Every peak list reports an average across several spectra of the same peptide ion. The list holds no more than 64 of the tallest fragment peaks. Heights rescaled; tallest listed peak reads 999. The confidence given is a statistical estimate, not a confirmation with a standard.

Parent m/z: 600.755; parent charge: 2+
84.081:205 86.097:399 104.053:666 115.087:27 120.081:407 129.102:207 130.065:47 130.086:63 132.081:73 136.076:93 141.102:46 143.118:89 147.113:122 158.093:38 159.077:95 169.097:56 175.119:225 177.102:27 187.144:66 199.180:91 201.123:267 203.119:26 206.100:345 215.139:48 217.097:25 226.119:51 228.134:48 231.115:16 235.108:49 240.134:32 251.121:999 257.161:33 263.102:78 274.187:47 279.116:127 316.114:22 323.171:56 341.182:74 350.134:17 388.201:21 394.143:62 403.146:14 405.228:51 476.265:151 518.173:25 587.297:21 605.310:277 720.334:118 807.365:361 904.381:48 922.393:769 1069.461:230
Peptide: MFDSDEAMVR 0.99
Modified residues: none
Chemical formula: C49H77N13O18S2
Theoretical neutral mass: 1199.4951 Da
Matched intensity: 65%
Cleavages seen: 9 of 9
Source protein: Chaperone protein ClpB (clpB, P63284)
Position in protein: 622-631
Stretches of unproven order: none
Labelled peaks: 251.121 (a2) | 922.393 (y8) | 104.053 (Imm-M) | 120.081 (Imm-F) | 807.365 (y7) | 605.310 (y5) | 1069.461 (y9) | 175.119 (y1) | 476.265 (y4) | 279.116 (b2) | 720.334 (y6) | 263.102 (int(FD)) | 394.143 (b3) | 405.228 (y3) | 235.108 (int(FD-CO)) | 904.381 (y8-H2O) | 274.187 (y2) | 158.093 (y1-NH3) | 257.161 (y2-NH3) | 203.119 (int(MV-CO)) | 316.114 (int(DEA)) | 587.297 (y5-H2O) | 388.201 (y3-NH3) | 350.134 (int(FDS)) | 231.115 (int(MV)) | 403.146 (int(SDEA))

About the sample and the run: In terms of species, the sample is from Escherichia coli. The peptide ions were fragmented by HCD.